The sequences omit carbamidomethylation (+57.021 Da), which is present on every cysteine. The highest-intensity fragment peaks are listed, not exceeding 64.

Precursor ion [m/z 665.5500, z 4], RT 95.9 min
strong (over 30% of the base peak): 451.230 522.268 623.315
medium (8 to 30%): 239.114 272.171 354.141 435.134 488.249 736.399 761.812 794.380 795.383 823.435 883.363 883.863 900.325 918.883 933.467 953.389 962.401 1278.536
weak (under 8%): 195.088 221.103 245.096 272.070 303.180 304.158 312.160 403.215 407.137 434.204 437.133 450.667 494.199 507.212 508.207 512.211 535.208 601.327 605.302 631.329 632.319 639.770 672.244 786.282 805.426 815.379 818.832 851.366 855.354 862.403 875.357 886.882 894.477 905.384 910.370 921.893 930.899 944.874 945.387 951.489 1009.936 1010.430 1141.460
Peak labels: 221.103 is b2-H2O+, 239.114 is b2+, 245.096 is internal PM(ox), 304.158 is y2+, 312.160 is y5++, 354.141 is b3+, 403.215 is y7-H2O++, 434.204 is y3-NH3+, 450.667 is b8++, 451.230 is y3+, 494.199 is b5-H2O+, 507.212 is b9++, 508.207 is b13+++, 512.211 is b5+, 522.268 is y4+, 605.302 is y5-H2O+, 623.315 is y5+, 639.770 is b11++, 672.244 is b6+, 736.399 is y6+, 761.812 is b13++, 786.282 is b7+, 805.426 is y7-H2O+, 815.379 is y14-NH3++, 823.435 is y7+, 883.363 is b15++, 883.863 is b15++ isotope, 894.477 is y8+, 900.325 is b8+, 910.370 is b16-NH3++, 918.883 is b16++, 933.467 is y9-H2O+, 951.489 is y9+, 953.389 is b17-H2O++, 962.401 is b17++, 1009.936 is b18-H2O++, 1010.430 is b18-NH3++, 1141.460 is b10+, 1278.536 is b11+
Best candidate: THDGTCNNLQHPM(ox)WGASLTAFER, probability 99%
Modifications: oxidation on M13 | Error: +0.2 ppm | Bond coverage: 18 of 22 | Species: Homo sapiens | Precursor neutral mass: 2658.171 Da

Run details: Organism of origin: Homo sapiens. The sample: strain: OVCAR433; material: exosomes from cell culture; health: epithelial ovarian cancer; method: Q Exactive LC-MS/MS. Digested with trypsin. Fragment ions were generated by HCD.